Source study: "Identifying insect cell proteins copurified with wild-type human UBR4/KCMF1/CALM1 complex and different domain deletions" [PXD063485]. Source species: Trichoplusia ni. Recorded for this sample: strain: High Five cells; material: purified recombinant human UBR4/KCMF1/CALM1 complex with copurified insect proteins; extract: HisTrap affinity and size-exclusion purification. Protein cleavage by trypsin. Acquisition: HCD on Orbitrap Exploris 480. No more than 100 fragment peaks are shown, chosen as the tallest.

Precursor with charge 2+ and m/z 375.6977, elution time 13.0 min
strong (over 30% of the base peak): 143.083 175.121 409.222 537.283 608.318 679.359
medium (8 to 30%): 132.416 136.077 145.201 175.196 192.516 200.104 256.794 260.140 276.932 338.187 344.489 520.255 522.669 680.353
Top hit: AAAQAYR
Est. probability: 0.99
Runners-up: none
Calculated monoisotopic mass: 749.3820 Da; Matched intensity: 80%; Bonds covered: 6 of 6; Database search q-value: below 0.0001; Protein: Talin-1 isoform X1 (LOC113499982, A0A7E5W6Y1); Protein's organism: Trichoplusia ni; Measured neutral mass: 749.381 Da; Residues whose order the peaks leave open: none
Assignments:
m/z 136.077: Imm-Y
m/z 143.083: b2
m/z 175.121: y1
m/z 200.104: internal-AQ
m/z 338.187: y2
m/z 409.222: y3
m/z 520.255: y4-NH3
m/z 537.283: y4
m/z 608.318: y5
m/z 679.359: y6